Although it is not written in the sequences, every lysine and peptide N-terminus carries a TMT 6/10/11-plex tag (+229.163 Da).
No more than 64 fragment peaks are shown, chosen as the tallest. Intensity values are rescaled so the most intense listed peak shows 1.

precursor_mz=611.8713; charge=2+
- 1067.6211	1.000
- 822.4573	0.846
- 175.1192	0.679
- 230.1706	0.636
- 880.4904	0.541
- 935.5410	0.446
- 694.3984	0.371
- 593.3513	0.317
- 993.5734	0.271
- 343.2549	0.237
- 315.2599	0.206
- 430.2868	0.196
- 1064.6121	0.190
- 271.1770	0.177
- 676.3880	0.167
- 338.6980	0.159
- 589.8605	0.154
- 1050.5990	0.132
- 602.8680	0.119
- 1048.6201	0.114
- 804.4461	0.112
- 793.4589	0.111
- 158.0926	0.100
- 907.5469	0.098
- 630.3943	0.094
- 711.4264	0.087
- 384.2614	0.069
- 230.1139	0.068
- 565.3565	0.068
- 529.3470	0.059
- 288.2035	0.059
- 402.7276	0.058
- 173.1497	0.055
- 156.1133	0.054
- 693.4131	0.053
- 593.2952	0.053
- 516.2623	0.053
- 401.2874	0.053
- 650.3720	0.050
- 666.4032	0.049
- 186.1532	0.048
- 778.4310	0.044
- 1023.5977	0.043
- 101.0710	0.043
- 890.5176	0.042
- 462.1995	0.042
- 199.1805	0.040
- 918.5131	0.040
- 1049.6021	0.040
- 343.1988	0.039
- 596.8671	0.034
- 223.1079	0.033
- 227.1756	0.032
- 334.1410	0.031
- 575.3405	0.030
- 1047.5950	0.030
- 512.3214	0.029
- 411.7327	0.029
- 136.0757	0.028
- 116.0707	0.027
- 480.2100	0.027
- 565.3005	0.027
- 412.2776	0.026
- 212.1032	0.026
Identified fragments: 175.1192 y1 +R | 288.2035 y2 +L | 401.2874 y3 +L | 529.3470 y4 +Q | 630.3943 y5 +T | 793.4589 y6 +Y | 880.4904 y7 +S | 343.2549 b1 +L | 430.2868 b2 +S | 593.3513 b3 +Y | 694.3984 b4 +T | 822.4573 b5 +Q | 935.5410 b6 +L | 1048.6201 b7 +L | 158.0926 y1-NH3 | 271.1770 y2-NH3 | 384.2614 y3-NH3 | 512.3214 y4-NH3 | 412.2776 b2-H2O | 575.3405 b3-H2O | 676.3880 b4-H2O | 804.4461 b5-H2O | 918.5131 b6-NH3 | 315.2599 a1 | 565.3565 a3 | 666.4032 a4 | 907.5469 a6 | 602.8680 precursor-H2O++ | 199.1805 internal LL-CO | 212.1032 internal TQ-H2O | 227.1756 internal LL | 230.1139 internal TQ | 343.1988 internal TQL | 480.2100 internal SYTQ | 101.0710 imm. Q | 136.0757 imm. Y | 230.1706 whole tag
Shortlist:
  LSYTQLLR: 99%
Modifications: only the fixed ones
Mass error: -0.3 ppm
Intensity explained: 69%
Cleavages seen: 7 of 7
Protein: Plectin (PLEC, A0A8I3N0L9)
Organism: Canis lupus
Measured neutral mass: 1221.728 Da

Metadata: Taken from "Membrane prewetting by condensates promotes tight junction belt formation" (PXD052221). The sample material stems from Canis lupus familiaris. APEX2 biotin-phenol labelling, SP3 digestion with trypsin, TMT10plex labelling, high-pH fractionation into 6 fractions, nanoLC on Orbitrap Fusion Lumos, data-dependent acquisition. The peptides result from digestion with trypsin. Run on Orbitrap Fusion Lumos.